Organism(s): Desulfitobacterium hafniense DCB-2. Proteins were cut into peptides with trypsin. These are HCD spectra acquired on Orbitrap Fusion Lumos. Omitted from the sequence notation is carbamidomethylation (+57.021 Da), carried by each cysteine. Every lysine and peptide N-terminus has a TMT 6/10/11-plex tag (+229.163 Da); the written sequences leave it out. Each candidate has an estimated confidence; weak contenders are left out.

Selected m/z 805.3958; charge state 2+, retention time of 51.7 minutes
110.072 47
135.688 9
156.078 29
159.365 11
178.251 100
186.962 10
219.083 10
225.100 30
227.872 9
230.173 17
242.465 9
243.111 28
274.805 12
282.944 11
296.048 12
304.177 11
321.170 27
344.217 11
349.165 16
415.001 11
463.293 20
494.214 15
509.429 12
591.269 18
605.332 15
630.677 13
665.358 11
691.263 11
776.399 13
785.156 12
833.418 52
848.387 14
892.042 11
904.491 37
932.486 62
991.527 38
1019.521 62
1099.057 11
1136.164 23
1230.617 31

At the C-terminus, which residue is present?
Histidine (H).

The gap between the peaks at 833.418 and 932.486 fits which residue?
The interval measures 99.068 and matches valine (V), residue mass 99.068.

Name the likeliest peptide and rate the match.
GGFGGGGGGVSPGGHSH
Estimated confidence: 99%

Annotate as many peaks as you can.
110.072 [H immonium] | 156.078 [y1] | 225.100 [y2-H2O] | 230.173 [tag ion] | 243.111 [y2] | 344.217 [b2] | 349.165 [internal PGGH] | 463.293 [a3] | 494.214 [y5] | 591.269 [y6] | 605.332 [b5] | 776.399 [b8] | 833.418 [b9] | 904.491 [a10] | 932.486 [b10] | 991.527 [a11] | 1019.521 [b11] | 1230.617 [b14]

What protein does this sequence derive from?
TPM domain-containing protein (Dhaf_3077, B8G039), residues 273 to 289.